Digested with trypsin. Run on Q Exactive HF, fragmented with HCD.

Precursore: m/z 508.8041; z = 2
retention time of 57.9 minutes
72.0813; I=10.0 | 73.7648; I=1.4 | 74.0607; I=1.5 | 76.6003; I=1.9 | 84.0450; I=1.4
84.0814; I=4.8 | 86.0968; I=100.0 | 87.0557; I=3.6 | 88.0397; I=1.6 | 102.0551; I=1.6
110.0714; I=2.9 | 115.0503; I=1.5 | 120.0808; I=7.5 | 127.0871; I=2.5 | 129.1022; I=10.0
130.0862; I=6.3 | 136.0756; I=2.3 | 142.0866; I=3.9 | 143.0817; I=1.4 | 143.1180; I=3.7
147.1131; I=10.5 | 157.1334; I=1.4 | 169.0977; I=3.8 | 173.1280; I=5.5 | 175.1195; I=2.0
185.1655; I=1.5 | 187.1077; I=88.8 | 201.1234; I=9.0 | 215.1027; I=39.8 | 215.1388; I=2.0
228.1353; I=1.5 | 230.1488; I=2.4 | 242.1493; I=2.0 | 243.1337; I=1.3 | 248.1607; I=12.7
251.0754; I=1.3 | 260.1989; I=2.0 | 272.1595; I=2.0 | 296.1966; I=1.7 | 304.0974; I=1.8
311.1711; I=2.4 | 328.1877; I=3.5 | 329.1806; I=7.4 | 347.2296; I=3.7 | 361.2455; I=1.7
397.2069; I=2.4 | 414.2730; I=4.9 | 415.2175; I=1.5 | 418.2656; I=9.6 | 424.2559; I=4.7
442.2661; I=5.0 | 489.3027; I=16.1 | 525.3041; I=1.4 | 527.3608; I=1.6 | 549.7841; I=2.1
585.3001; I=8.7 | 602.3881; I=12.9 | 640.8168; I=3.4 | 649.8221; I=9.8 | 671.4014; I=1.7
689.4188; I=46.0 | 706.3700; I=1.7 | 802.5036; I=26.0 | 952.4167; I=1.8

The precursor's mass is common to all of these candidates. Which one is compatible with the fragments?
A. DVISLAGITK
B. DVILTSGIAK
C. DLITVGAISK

(A)

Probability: 0.99
What each peak is: 147.1131 = y1 | 248.1607 = y2 | 361.2455 = y3 | 418.2656 = y4 | 489.3027 = y5 | 602.3881 = y6 | 689.4188 = y7 | 802.5036 = y8 | 215.1027 = b2 | 328.1877 = b3 | 415.2175 = b4 | 129.1022 = y1-H2O | 130.0862 = y1-NH3 | 230.1488 = y2-H2O | 397.2069 = b4-H2O | 88.0397 = a1 | 187.1077 = a2 | 173.1280 = int. IS-CO | 201.1234 = int. IS | 215.1388 = int. IT | 242.1493 = int. LAG | 272.1595 = int. SLA | 329.1806 = int. SLAG | 72.0813 = imm(V) | 74.0607 = imm(T) | 84.0814 = imm(K-NH3) | 86.0968 = imm(L/I)